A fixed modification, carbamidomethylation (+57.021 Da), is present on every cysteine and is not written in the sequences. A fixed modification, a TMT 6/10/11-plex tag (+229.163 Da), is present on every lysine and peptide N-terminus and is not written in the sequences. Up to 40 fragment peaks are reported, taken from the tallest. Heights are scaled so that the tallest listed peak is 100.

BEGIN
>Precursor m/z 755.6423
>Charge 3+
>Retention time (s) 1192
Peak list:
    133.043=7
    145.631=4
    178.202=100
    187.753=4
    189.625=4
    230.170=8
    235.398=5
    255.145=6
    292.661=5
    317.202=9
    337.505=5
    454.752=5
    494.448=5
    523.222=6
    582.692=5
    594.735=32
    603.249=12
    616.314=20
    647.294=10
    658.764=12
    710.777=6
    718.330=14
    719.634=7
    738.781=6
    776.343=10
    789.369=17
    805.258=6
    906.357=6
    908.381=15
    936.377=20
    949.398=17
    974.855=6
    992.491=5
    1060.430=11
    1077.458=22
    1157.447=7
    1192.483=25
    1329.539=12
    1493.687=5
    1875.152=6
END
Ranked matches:
1. SPSDCCHN[Deamidated]QCAAGCTGPR | 99%
Formula: C83[13C]4H138N29[15N]O33S4; Precursor error: +0.9 ppm; Share of listed intensity explained: 57%; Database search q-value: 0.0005; Measured neutral mass: 2263.905 Da
Ions assigned: 133.043 -> Imm-C(cam), 230.170 -> cleaved tag, 255.145 -> y2-NH3, 317.202 -> b1, 594.735 -> b8++, 616.314 -> b4, 647.294 -> y6, 658.764 -> b9++, 718.330 -> y7, 738.781 -> b10++, 776.343 -> b5, 789.369 -> y8, 908.381 -> a6, 936.377 -> b6, 949.398 -> y9, 974.855 -> y17++, 1060.430 -> y10-NH3, 1077.458 -> y10, 1192.483 -> y11, 1329.539 -> y12

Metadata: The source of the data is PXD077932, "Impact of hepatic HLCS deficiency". The sample was sourced from Mus musculus. Sample conditions: run type: fraction series; material: liver; genotype: Hlcs floxed; time: 24 h fasted; tmt mix: eGFP-injected control and iCre-injected Hlcs liver knockout; fraction: 14. The digest was prepared with trypsin. MS instrument: Orbitrap Fusion Lumos | fragmentation: HCD.